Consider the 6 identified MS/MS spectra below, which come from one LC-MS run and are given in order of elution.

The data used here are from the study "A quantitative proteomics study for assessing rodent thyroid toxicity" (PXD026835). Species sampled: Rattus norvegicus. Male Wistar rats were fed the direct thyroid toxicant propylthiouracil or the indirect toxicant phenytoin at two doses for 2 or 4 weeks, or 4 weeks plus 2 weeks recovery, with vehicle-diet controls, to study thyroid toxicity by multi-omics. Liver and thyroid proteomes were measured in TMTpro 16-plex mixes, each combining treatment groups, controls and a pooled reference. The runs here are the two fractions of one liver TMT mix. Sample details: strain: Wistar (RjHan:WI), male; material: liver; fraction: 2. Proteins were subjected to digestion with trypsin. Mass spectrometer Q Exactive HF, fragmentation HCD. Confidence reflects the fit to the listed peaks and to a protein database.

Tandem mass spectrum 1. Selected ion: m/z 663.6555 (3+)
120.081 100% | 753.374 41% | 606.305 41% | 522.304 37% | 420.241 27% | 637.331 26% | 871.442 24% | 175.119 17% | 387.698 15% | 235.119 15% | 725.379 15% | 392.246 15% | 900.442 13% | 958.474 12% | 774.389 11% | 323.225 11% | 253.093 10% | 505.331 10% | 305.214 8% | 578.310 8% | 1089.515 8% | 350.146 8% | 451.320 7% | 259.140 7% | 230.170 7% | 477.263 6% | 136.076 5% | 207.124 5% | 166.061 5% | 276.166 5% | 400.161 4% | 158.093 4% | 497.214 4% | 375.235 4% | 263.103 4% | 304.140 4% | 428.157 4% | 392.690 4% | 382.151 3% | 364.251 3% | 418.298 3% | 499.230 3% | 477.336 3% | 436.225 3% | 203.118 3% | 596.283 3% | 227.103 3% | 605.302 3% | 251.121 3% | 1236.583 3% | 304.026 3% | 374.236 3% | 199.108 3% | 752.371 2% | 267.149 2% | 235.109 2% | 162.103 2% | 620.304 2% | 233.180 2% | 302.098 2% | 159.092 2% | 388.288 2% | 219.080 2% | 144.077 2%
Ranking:
1. (+304.21)-N(+0.98)GEFFMSPHDFVTR | 0.99
Peak assignments: [(120.081, "F immonium"), (158.093, "y1-NH3"), (175.119, "y1"), (207.124, "int(PH-CO)"), (219.080, "int(MS)"), (235.109, "int(DF-CO)"), (235.119, "int(PH)"), (253.093, "int(HD)"), (259.140, "y2-NH3"), (263.103, "int(DF)"), (276.166, "y2"), (305.214, "intact tag"), (350.146, "int(PHD)"), (375.235, "y3"), (387.698, "y6++"), (392.246, "a1"), (400.161, "int(HDF)"), (420.241, "b1"), (436.225, "y7++"), (477.263, "b2"), (497.214, "int(PHDF)"), (499.230, "int(HDFV)"), (522.304, "y4"), (578.310, "a3"), (596.283, "int(PHDFV)"), (606.305, "b3"), (620.304, "y5-NH3"), (637.331, "y5"), (725.379, "a4"), (753.374, "b4"), (774.389, "y6"), (871.442, "y7"), (900.442, "b5"), (958.474, "y8"), (1089.515, "y9"), (1236.583, "y10")]

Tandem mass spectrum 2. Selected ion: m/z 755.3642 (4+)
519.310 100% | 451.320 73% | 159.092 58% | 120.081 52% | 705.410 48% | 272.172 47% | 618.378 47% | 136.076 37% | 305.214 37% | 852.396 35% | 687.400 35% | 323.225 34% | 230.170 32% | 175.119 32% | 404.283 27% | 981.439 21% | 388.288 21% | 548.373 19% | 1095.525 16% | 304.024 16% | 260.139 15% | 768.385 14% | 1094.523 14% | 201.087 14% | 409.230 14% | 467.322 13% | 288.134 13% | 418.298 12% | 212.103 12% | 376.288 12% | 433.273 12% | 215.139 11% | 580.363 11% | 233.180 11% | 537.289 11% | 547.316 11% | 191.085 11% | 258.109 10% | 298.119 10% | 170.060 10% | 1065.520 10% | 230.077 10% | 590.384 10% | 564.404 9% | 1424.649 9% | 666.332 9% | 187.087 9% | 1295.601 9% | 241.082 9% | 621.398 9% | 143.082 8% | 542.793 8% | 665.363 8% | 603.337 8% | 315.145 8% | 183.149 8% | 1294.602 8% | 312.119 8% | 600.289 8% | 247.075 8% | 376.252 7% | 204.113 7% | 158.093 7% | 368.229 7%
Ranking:
1. (+304.21)-VDVSMDGGLTWQEAELEGEEQHPR selected as M+2 | 0.99
Peak assignments: [(158.093, "y1-NH3"), (159.092, "W immonium"), (175.119, "y1"), (201.087, "int(EA)"), (215.139, "int(LT)"), (230.077, "int(DGG)"), (247.075, "int(MD)"), (258.109, "int(QE)"), (260.139, "int(TW-CO)"), (272.172, "y2"), (288.134, "int(TW)"), (305.214, "intact tag"), (315.145, "int(WQ)"), (376.288, "a1"), (404.283, "b1"), (409.230, "y3"), (519.310, "b2"), (537.289, "y4"), (590.384, "a3"), (618.378, "b3"), (666.332, "y5"), (687.400, "b4-H2O"), (705.410, "b4"), (852.396, "y7"), (981.439, "y8"), (1065.520, "b8"), (1094.523, "y9"), (1095.525, "y9 13C"), (1294.602, "y11"), (1295.601, "y11 13C")]

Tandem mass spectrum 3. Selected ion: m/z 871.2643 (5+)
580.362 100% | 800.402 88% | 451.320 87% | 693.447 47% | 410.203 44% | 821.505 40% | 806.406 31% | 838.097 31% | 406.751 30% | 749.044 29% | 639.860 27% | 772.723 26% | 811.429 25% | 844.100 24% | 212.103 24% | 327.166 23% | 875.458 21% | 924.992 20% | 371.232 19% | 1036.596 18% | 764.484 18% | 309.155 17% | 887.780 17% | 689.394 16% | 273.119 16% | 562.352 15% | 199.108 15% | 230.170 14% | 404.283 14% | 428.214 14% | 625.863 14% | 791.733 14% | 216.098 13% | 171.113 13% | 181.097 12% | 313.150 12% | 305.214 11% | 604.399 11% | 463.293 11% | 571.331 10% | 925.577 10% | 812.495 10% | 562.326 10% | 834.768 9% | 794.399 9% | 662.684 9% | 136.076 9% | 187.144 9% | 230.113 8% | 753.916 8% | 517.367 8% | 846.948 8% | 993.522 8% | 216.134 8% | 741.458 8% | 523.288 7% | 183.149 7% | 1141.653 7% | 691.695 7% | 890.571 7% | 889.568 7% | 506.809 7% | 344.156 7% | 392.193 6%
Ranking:
1. (+304.21)-VISHAISEHVEDAGVHSGDATLMLPTQTISQGAIEK(+304.21) selected as M+2 | 0.98
Peak assignments: [(171.113, "int(PT-CO)"), (181.097, "int(PT-H2O)"), (199.108, "int(PT)"), (212.103, "int(TQ-H2O)"), (216.098, "int(SQ)"), (230.113, "int(TQ)"), (273.119, "int(SQG)"), (305.214, "intact tag"), (309.155, "int(PTQ-H2O)"), (327.166, "int(PTQ)"), (344.156, "int(SQGA)"), (371.232, "b4++"), (404.283, "b1"), (406.751, "b5++"), (428.214, "int(PTQT)"), (451.320, "y1"), (463.293, "b6++"), (506.809, "b7++"), (517.367, "b2"), (562.326, "b8-H2O++"), (562.352, "y2-H2O"), (571.331, "b8++"), (580.362, "y2"), (604.399, "b3"), (625.863, "y9++"), (639.860, "b9++"), (662.684, "b16+++"), (689.394, "b10++"), (691.695, "b17+++"), (693.447, "y3"), (741.458, "b4"), (749.044, "b19+++"), (753.916, "b11++"), (764.484, "y4"), (772.723, "b20+++"), (806.406, "b21+++"), (811.429, "b12++"), (812.495, "b5"), (821.505, "y5"), (844.100, "b22+++"), (846.948, "b13++"), (875.458, "b14++"), (887.780, "b23+++"), (924.992, "b15++"), (925.577, "b6"), (993.522, "b16++"), (1036.596, "y7"), (1141.653, "b8")]

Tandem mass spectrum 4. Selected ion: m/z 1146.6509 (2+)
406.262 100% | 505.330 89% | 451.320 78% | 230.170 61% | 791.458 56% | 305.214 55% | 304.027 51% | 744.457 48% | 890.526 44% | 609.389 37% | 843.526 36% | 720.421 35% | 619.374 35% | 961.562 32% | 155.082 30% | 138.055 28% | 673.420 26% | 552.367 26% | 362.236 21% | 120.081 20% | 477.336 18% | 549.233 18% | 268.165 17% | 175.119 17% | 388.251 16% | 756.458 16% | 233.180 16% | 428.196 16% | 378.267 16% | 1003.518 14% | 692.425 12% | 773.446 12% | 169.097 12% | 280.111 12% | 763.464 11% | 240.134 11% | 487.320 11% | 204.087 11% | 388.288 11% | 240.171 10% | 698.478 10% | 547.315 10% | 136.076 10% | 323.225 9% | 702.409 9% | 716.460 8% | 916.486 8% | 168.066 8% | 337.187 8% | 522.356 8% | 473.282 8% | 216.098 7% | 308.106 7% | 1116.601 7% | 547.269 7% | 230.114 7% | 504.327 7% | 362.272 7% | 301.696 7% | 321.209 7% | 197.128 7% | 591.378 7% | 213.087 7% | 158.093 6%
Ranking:
1. (+304.21)-TVNTAVALTLSC(+57.02)FGTK(+304.21) selected as M+1 | 0.99
Peak assignments: [(120.081, "F immonium"), (216.098, "int(NT)"), (280.111, "int(C(+57.02)F-CO)"), (305.214, "intact tag"), (308.106, "int(C(+57.02)F)"), (378.267, "a1"), (406.262, "b1"), (451.320, "y1"), (477.336, "a2"), (487.320, "b2-H2O"), (505.330, "b2"), (552.367, "y2"), (591.378, "a3"), (609.389, "y3"), (619.374, "b3"), (692.425, "a4"), (702.409, "b4-H2O"), (720.421, "b4"), (756.458, "y4"), (763.464, "a5"), (773.446, "b5-H2O"), (791.458, "b5"), (890.526, "b6"), (916.486, "y5"), (961.562, "b7"), (1003.518, "y6"), (1116.601, "y7")]

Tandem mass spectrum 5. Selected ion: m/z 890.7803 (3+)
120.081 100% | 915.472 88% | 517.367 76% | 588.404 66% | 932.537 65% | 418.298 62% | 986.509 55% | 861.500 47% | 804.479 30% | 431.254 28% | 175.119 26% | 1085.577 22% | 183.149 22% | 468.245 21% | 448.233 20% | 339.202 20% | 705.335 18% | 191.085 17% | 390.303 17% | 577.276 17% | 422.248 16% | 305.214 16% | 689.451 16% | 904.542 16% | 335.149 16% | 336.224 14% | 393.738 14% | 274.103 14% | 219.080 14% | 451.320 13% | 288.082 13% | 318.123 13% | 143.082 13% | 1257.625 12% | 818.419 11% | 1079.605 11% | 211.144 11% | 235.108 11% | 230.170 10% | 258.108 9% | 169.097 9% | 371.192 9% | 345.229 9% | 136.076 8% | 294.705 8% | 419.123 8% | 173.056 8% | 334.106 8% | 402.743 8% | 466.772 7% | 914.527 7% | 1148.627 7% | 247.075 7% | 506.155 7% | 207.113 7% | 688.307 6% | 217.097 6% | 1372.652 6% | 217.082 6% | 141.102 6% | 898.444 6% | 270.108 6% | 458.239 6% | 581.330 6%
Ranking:
1. (+304.21)-LVATDGAFSMDGDVAPLQEIC(+57.02)R selected as M+1 | 0.99
Peak assignments: [(120.081, "F immonium"), (141.102, "int(AP-CO)"), (169.097, "int(AP)"), (173.056, "int(DG)"), (175.119, "y1"), (183.149, "int(PL-CO)"), (191.085, "int(SM-CO)"), (207.113, "int(FS-CO)"), (211.144, "int(PL)"), (217.082, "int(TD)"), (217.097, "int(FS-H2O)"), (219.080, "int(SM)"), (235.108, "int(FS)"), (247.075, "int(MD)"), (258.108, "int(QE)"), (274.103, "int(TDG)"), (288.082, "int(DGD)"), (305.214, "intact tag"), (318.123, "y2-NH3"), (334.106, "int(SMD)"), (335.149, "y2"), (339.202, "int(PLQ)"), (371.192, "int(LQE)"), (390.303, "a1"), (418.298, "b1"), (419.123, "int(MDGD)"), (448.233, "y3"), (458.239, "y7++"), (468.245, "int(PLQE)"), (517.367, "b2"), (577.276, "y4"), (581.330, "int(PLQEI)"), (588.404, "b3"), (688.307, "y5-NH3"), (689.451, "b4"), (705.335, "y5"), (804.479, "b5"), (818.419, "y6"), (861.500, "b6"), (898.444, "y7-NH3"), (904.542, "a7"), (914.527, "b7-H2O"), (915.472, "y7"), (932.537, "b7"), (986.509, "y8"), (1079.605, "b8"), (1085.577, "y9"), (1148.627, "b9-H2O"), (1257.625, "y11"), (1372.652, "y12")]

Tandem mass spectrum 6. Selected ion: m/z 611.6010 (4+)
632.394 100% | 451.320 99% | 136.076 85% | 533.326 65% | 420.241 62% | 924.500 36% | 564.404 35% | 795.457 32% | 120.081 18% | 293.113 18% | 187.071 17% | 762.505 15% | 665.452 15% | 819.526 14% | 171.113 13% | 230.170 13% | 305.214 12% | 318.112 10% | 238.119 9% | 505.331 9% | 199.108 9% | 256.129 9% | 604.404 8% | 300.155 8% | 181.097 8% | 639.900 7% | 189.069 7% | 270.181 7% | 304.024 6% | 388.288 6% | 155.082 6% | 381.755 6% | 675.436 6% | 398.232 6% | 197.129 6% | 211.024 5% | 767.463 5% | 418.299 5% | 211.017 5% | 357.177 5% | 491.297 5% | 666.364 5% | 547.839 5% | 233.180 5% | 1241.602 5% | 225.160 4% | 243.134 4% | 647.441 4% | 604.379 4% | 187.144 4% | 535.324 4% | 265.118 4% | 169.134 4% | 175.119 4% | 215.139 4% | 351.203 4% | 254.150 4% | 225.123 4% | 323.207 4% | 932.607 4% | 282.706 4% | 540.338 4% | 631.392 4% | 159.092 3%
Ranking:
1. (+304.21)-DIVYEMGELGVLGPTIK(+304.21) selected as M+1 | 0.99
Peak assignments: [(136.076, "Y immonium"), (155.082, "int(GP)"), (171.113, "int(LG)"), (181.097, "int(PT-H2O)"), (187.071, "int(GE)"), (187.144, "int(TI-CO)"), (189.069, "int(MG)"), (197.129, "int(TI-H2O)"), (199.108, "int(PT)"), (215.139, "int(TI)"), (225.123, "int(EL-H2O)"), (238.119, "int(GPT-H2O)"), (243.134, "int(EL)"), (256.129, "int(GPT)"), (265.118, "int(YE-CO)"), (270.181, "int(LGV)"), (282.706, "y2++"), (293.113, "int(YE)"), (300.155, "int(GEL)"), (305.214, "intact tag"), (318.112, "int(EMG)"), (357.177, "int(GELG)"), (381.755, "y4++"), (420.241, "b1"), (451.320, "y1"), (505.331, "a2"), (533.326, "b2"), (564.404, "y2"), (604.404, "a3"), (632.394, "b3"), (647.441, "y3-H2O"), (665.452, "y3"), (762.505, "y4"), (767.463, "a4"), (795.457, "b4"), (819.526, "y5"), (924.500, "b5"), (932.607, "y6"), (1241.602, "b8")]